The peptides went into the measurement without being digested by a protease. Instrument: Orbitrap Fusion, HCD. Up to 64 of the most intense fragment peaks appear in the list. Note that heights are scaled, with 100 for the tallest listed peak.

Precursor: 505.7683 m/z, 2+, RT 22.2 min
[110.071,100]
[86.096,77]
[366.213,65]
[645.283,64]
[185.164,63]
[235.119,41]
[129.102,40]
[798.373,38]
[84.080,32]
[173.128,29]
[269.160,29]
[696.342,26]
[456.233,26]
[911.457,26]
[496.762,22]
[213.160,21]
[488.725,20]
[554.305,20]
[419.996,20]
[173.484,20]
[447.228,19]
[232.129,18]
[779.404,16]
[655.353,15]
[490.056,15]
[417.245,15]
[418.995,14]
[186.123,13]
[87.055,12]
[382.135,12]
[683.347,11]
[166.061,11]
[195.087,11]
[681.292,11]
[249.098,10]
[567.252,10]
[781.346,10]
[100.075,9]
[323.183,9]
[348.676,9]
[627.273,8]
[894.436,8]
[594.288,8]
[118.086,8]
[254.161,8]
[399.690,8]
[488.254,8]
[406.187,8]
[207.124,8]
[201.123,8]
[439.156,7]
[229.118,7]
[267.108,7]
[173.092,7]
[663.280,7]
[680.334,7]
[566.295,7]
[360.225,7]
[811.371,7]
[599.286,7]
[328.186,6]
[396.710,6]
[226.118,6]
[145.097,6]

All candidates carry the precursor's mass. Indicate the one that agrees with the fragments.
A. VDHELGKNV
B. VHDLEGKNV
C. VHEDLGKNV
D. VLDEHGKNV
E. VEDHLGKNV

VLDEHGKNV, listed as D. The b and y ion matches total 9 for A, 9 for B, 10 for C, 15 for D and 10 for E.

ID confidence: high
Ions assigned: immonium K-NH3 = 84.08, immonium L/I = 86.10, immonium N = 87.06, y1-H2O = 100.08, immonium H = 110.07, y1 = 118.09, a2 = 185.16, internal GK = 186.12, internal HG = 195.09, internal LD-CO = 201.12, b2 = 213.16, internal LD = 229.12, y2 = 232.13, internal EH-H2O = 249.10, internal EH = 267.11, internal HGK = 323.18, b3 = 328.19, y3 = 360.23, internal DEH = 382.14, y7 2+ = 399.69, y4 = 417.25, internal DEHG = 439.16, b8 2+ = 447.23, y8 2+ = 456.23, p-H2O 2+ = 496.76, y5 = 554.31, a5 = 566.30, b5 = 594.29, y6 = 683.35, b7 = 779.40, y7-NH3 = 781.35, y7 = 798.37, y8-NH3 = 894.44, y8 = 911.46